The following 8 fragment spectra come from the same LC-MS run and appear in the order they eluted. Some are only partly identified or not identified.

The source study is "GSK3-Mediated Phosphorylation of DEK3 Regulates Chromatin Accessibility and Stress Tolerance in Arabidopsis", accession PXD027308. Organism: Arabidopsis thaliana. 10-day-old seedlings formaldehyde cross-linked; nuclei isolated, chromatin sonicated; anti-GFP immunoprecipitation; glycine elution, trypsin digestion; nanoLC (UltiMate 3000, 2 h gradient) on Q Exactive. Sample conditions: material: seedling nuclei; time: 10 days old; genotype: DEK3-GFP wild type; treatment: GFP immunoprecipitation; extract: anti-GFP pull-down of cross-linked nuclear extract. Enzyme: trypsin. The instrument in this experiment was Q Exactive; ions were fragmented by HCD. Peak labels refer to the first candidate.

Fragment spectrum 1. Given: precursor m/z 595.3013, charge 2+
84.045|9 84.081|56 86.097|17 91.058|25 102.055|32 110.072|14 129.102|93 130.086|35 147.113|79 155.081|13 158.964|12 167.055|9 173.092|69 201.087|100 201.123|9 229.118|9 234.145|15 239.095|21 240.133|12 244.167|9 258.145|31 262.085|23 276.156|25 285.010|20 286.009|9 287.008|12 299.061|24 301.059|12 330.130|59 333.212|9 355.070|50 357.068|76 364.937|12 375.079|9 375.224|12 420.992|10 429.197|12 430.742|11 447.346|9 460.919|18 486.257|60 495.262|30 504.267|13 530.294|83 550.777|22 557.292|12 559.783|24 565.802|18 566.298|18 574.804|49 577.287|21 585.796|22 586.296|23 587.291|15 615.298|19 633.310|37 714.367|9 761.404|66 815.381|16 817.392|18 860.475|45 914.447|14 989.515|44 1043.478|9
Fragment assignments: 147.113 is y1, 276.156 is y2, 375.224 is y3, 504.267 is y4, 633.310 is y5, 761.404 is y6, 860.475 is y7, 430.742 is y7^2+, 989.515 is y8, 495.262 is y8^2+, 559.783 is y9^2+, 201.087 is b2, 330.130 is b3, 429.197 is b4, 557.292 is b5, 815.381 is b7, 914.447 is b8, 129.102 is y1-18, 130.086 is y1-17, 258.145 is y2-18, 486.257 is y4-18, 615.298 is y5-18, 550.777 is y9-18^2+, 173.092 is a2, 586.296 is prec-18^2+, 201.123 is internal-EV-28, 229.118 is internal-EV, 84.045 is E-18 immonium, 84.081 is K-17 immonium, 102.055 is E immonium
Match: AEEVKEEVEK
Posterior probability: 99%
Not ruled out: none
Error: +0.5 ppm
Bond coverage: 9 of 9
Order not fixed by the main ion series: none

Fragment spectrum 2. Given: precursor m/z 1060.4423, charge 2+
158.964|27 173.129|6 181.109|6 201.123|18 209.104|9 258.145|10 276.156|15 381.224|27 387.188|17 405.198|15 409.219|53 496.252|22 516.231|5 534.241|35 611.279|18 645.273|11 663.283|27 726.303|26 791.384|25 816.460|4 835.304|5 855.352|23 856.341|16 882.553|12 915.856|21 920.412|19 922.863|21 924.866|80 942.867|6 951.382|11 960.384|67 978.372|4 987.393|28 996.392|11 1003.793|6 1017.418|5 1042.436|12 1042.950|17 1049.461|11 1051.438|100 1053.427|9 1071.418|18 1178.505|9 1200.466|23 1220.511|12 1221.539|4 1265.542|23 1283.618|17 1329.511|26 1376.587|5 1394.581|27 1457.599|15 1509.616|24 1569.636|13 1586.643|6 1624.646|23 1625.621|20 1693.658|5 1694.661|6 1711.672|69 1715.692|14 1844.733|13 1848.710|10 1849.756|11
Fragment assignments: 276.156 is y2, 405.198 is y3, 534.241 is y4, 663.283 is y5, 791.384 is y6, 920.412 is y7, 1049.461 is y8, 1178.505 is y9, 1265.542 is y10, 1394.581 is y11, 1509.616 is y12, 1624.646 is y13, 1711.672 is y14, 856.341 is y14^2+, 1848.710 is y15, 924.866 is y15^2+, 960.384 is y16^2+, 201.123 is b2, 409.219 is b4, 496.252 is b5, 611.279 is b6, 726.303 is b7, 855.352 is b8, 1071.418 is b10, 1200.466 is b11, 1329.511 is b12, 1457.599 is b13, 1586.643 is b14, 1715.692 is b15, 1844.733 is b16, 922.863 is b16^2+, 987.393 is b17^2+, 258.145 is y2-18, 387.188 is y3-18, 516.231 is y4-18, 645.273 is y5-18, 1376.587 is y11-18, 1693.658 is y14-18, 1694.661 is y14-17, 915.856 is y15-18^2+, 951.382 is y16-18^2+, 1569.636 is b14-17, 978.372 is b17-18^2+, 173.129 is a2, 381.224 is a4, 1051.438 is prec-18^2+, 181.109 is internal-AH-28, 209.104 is internal-AH
Match: SLAHSDDESEEEKEEEEK
Posterior probability: 99%
Not ruled out: none
Error: -0.6 ppm
Bond coverage: 16 of 17
Order not fixed by the main ion series: S1-L2

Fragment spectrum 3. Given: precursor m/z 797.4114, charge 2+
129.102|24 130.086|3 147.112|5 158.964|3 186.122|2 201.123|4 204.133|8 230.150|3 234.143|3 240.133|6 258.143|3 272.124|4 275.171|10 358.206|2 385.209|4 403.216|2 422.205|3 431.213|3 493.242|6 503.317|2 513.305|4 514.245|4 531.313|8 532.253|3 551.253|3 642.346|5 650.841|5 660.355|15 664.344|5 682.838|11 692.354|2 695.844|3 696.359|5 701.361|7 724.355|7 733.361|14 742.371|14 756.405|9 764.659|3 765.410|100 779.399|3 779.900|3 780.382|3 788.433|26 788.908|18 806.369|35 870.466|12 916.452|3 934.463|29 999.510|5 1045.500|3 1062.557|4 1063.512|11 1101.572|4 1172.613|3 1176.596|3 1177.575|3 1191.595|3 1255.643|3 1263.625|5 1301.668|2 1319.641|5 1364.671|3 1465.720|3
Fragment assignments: -
Match: no peptide assigned

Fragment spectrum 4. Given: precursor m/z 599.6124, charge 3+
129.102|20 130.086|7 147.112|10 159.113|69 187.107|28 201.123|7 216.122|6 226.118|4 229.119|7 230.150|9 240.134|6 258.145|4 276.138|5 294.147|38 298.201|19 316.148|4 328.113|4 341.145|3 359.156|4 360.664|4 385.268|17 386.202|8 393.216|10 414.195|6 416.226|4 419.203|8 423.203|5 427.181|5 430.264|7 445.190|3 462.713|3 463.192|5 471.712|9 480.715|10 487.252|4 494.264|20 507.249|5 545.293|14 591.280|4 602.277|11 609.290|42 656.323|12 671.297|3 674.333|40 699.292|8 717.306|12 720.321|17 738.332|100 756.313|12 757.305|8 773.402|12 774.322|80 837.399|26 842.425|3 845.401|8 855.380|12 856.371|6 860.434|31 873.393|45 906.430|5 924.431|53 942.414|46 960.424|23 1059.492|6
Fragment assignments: 147.112 is y1, 294.147 is y2, 393.216 is y3, 494.264 is y4, 609.290 is y5, 738.332 is y6, 837.399 is y7, 419.203 is y7^2+, 924.431 is y8, 258.145 is b2, 386.202 is b3, 487.252 is b4, 602.277 is b5, 717.306 is b6, 359.156 is b6^2+, 774.322 is b7, 873.393 is b8, 960.424 is b9, 480.715 is b9^2+, 1059.492 is b10, 129.102 is y1-18, 130.086 is y1-17, 276.138 is y2-18, 430.264 is y4-64, 545.293 is y5-64, 591.280 is y5-18, 674.333 is y6-64, 720.321 is y6-18, 360.664 is y6-18^2+, 773.402 is y7-64, 860.434 is y8-64, 906.430 is y8-18, 240.134 is b2-18, 699.292 is b6-18, 756.313 is b7-18, 757.305 is b7-17, 855.380 is b8-18, 856.371 is b8-17, 942.414 is b9-18, 471.712 is b9-18^2+, 230.150 is a2, 845.401 is a8, 159.113 is internal-VS-28, 187.107 is internal-VS, 201.123 is internal-TV, 229.119 is internal-VE, 316.148 is internal-SVE, 445.190 is internal-VEDT
Match: KEQTDDGVSVEDTVM(ox)K
Posterior probability: 99%
Not ruled out: none
Error: +0.4 ppm
Bond coverage: 14 of 15
Order not fixed by the main ion series: K1-E2

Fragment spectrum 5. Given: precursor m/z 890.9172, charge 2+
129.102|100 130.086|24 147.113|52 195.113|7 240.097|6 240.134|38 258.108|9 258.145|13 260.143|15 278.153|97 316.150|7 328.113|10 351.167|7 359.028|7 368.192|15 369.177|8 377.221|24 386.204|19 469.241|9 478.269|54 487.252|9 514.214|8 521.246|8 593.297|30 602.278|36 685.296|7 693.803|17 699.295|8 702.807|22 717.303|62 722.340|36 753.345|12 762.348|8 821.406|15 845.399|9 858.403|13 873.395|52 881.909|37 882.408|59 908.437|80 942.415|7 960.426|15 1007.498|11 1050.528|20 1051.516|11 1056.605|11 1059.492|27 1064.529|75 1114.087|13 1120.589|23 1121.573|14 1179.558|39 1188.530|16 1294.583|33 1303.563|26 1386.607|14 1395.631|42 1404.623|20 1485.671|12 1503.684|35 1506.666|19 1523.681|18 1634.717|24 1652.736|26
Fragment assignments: 147.113 is y1, 278.153 is y2, 377.221 is y3, 478.269 is y4, 593.297 is y5, 722.340 is y6, 821.406 is y7, 908.437 is y8, 1007.498 is y9, 1064.529 is y10, 1179.558 is y11, 1294.583 is y12, 1395.631 is y13, 1523.681 is y14, 762.348 is y14^2+, 1652.736 is y15, 258.145 is b2, 386.204 is b3, 487.252 is b4, 602.278 is b5, 717.303 is b6, 873.395 is b8, 960.426 is b9, 1059.492 is b10, 1188.530 is b11, 1303.563 is b12, 1404.623 is b13, 702.807 is b13^2+, 1503.684 is b14, 1634.717 is b15, 129.102 is y1-18, 130.086 is y1-17, 260.143 is y2-18, 1506.666 is y14-17, 753.345 is y14-18^2+, 240.134 is b2-18, 368.192 is b3-18, 369.177 is b3-17, 469.241 is b4-18, 699.295 is b6-18, 942.415 is b9-18, 521.246 is b10-18^2+, 1386.607 is b13-18, 693.803 is b13-18^2+, 1485.671 is b14-18, 845.399 is a8, 881.909 is prec-18^2+, 882.408 is prec-17^2+, 240.097 is internal-EQ-18, 258.108 is internal-EQ, 316.150 is internal-SVE
Match: KEQTDDGVSVEDTVMK
Posterior probability: 99%
Not ruled out: none
Error: +0.1 ppm
Bond coverage: 15 of 15
Order not fixed by the main ion series: none

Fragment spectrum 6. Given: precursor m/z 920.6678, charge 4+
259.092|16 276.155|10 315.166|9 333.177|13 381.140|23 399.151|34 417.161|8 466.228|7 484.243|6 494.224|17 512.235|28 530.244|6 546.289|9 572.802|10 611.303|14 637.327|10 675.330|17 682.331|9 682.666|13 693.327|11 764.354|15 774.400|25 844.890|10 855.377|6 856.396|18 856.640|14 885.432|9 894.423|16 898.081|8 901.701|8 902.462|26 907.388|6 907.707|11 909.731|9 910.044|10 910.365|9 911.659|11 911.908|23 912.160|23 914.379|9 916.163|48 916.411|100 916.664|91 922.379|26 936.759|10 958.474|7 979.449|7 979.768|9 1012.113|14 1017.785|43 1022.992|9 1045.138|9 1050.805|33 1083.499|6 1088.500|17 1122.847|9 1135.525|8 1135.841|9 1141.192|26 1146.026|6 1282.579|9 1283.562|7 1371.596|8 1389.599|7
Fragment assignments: 333.177 is y3, 546.289 is y5, 675.330 is y6, 774.400 is y7, 902.462 is y8, 572.802 is y10^2+, 637.327 is y11^2+, 844.890 is y15^2+, 894.423 is y16^2+, 958.474 is y17^2+, 1022.992 is y18^2+, 682.331 is y18^3+, 1146.026 is y20^2+, 764.354 is y20^3+, 1282.579 is y23^2+, 898.081 is y24^3+, 979.449 is y26^3+, 1017.785 is y27^3+, 1050.805 is y28^3+, 1088.500 is y29^3+, 1141.192 is y31^3+, 259.092 is b2, 417.161 is b4, 530.244 is b5, 1389.599 is b13, 315.166 is y3-18, 885.432 is y8-17, 399.151 is b4-18, 512.235 is b5-18, 611.303 is b6-18, 1371.596 is b13-18, 916.163 is prec-18^4+, 916.411 is prec-17^4+, 682.666 is y18^3+ isotope, 916.664 is prec-17^4+ isotope
Match: EEGTLVDEDKGTDMDEKVENGDENKQVENVEGK
Posterior probability: 99%
Not ruled out: none
Error: +2.6 ppm
Bond coverage: 19 of 32
Order not fixed by the main ion series: G3-T4, E8-D9, G11-D13, M14-D15, E19-D22, N24-K25, N29-V30, E31-K33

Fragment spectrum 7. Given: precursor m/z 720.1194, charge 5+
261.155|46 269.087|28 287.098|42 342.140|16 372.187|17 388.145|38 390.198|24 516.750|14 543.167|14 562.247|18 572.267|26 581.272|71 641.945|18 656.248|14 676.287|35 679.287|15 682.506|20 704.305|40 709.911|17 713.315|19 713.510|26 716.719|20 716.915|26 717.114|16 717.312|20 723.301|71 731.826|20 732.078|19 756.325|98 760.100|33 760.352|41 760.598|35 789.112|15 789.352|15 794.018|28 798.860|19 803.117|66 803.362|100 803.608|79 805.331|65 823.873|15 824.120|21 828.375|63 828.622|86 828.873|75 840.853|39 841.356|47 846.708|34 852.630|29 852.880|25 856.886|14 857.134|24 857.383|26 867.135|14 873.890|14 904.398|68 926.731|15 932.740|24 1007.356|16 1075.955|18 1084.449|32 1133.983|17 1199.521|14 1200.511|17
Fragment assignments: 261.155 is y2, 390.198 is y3, 562.247 is y5, 676.287 is y6, 805.331 is y7, 904.398 is y8, 516.750 is y9^2+, 581.272 is y10^2+, 704.305 is y12^2+, 840.853 is y15^2+, 641.945 is y17^3+, 1084.449 is y19^2+, 723.301 is y19^3+, 1133.983 is y20^2+, 756.325 is y20^3+, 794.018 is y21^3+, 846.708 is y23^3+, 932.740 is y25^3+, 287.098 is b3, 388.145 is b4, 372.187 is y3-18, 572.267 is y10-18^2+, 269.087 is b3-18, 543.167 is b6-17, 656.248 is b7-17, 1199.521 is b12-18, 828.375 is b16-18^2+, 716.719 is prec-17^5+, 716.915 is prec-17^5+ isotope, 717.114 is prec-17^5+ 2nd isotope, 717.312 is prec-17^5+ 3rd isotope, 828.873 is b16-18^2+ isotope, 841.356 is y15^2+ isotope
Match: DGNTGDIKEEGTLVDEDKGTDMDEKVENGDENK
Posterior probability: 99%
Not ruled out: none
Error: +0.4 ppm
Bond coverage: 18 of 32
Order not fixed by the main ion series: D1-N3, G5-K8, G11-T12, D15-E16, D17-K18, G19-D21, M22-D23, G29-D30, N32-K33

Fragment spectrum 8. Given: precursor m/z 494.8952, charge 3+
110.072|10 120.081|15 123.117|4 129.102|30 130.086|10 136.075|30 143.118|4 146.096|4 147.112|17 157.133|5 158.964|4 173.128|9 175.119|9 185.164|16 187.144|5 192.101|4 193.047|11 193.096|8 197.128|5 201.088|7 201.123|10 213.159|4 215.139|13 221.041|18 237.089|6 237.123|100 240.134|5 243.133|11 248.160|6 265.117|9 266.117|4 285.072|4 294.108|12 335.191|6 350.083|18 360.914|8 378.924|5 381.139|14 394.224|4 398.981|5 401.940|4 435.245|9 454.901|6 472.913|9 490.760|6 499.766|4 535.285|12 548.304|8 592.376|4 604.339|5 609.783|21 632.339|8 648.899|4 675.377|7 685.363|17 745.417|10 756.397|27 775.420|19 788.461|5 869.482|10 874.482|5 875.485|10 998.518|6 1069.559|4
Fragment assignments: 147.112 is y1, 248.160 is y2, 335.191 is y3, 548.304 is y5, 685.363 is y6, 756.397 is y7, 869.482 is y8, 435.245 is y8^2+, 998.518 is y9, 499.766 is y9^2+, 1069.559 is y10, 535.285 is y10^2+, 609.783 is y11^2+, 265.117 is b2, 129.102 is y1-18, 130.086 is y1-17, 490.760 is y9-18^2+, 237.123 is a2, 193.047 is internal-C[+45.9877]A-28, 201.088 is internal-AE, 215.139 is internal-EI-28, 221.041 is internal-C[+45.9877]A, 243.133 is internal-EI, 350.083 is internal-C[+45.9877]AE, 110.072 is H immonium, 136.075 is Y immonium
Match: TYC[+45.9877]AEIAHNVSTK
Posterior probability: 90%
Not ruled out: none